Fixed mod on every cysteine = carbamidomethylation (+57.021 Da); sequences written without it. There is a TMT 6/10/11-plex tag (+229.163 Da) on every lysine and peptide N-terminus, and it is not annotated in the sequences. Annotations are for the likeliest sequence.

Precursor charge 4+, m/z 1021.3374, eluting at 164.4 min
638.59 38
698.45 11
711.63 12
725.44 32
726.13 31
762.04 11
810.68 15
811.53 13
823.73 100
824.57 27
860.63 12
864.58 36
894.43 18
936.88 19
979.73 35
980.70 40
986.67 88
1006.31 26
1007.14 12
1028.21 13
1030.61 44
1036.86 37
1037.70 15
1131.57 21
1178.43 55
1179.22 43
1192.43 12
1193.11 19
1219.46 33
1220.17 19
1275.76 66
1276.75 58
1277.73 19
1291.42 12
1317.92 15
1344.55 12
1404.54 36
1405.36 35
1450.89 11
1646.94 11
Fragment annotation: 979.73 y7, 1275.76 y10, 638.59 y10^2+, 1006.31 y17^2+, 1219.46 y21^2+, 725.44 b10^2+, 823.73 b12^2+, 1036.86 b16^2+, 1178.43 b19^2+, 1291.42 b21^2+, 1404.54 b23^2+, 864.58 y6-H2O or y14^2+, 1276.75 y10 iso1
Call: VLGKPEPAAQPVPESLPGEPEILPQAPANAHLK
Estimated confidence: 90%
Alternatives: none found
Elemental formula: C178[13C]12H308N43[15N]3O52 | Error: +0.5 ppm | Intensity explained: 49% | Bonds covered: 7 of 32 | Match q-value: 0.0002 | Protein match: Protein AATF (AATF, Q9NY61) | Precursor neutral mass: 4081.320 Da

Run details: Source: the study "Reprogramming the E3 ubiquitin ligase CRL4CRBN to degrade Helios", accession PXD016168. The sample was sourced from Homo sapiens. Recorded for this sample: run type: fraction series; strain: Jurkat; material: cells; health: T-cell acute lymphoblastic leukemia cell line; time: 4 hours; tmt channels: vehicle (DMSO) x3, ALV1 1 µM, ALV2 1 µM; fraction: 5. The sample was digested using trypsin. MS/MS on Orbitrap Fusion Lumos, fragmentation by CID. MS2 resolution: low (0.5 m/z tolerance).